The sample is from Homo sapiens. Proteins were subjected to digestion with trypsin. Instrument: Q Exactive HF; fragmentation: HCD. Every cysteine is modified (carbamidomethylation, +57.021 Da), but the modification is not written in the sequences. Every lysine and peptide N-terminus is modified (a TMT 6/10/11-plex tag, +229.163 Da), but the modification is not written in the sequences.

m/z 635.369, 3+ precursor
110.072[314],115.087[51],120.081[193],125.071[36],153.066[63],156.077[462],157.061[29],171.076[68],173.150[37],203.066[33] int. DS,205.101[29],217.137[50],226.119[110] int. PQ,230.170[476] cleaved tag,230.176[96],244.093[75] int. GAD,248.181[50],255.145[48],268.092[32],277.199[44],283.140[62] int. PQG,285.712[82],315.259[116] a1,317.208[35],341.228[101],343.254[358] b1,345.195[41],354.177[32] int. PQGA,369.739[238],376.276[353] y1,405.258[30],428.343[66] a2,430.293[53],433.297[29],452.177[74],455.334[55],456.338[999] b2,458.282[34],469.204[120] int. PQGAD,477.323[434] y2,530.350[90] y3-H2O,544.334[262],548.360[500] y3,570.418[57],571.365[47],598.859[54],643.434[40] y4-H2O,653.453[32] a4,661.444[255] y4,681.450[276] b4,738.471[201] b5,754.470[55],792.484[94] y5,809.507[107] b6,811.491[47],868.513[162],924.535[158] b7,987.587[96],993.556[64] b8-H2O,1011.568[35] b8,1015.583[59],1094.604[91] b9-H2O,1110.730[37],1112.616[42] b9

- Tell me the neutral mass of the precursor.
  It comes to 1903.085 Da, via (m/z − 1.00728) × 3.

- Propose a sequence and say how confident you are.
  #1 IIPQGADSTMLATK (very high)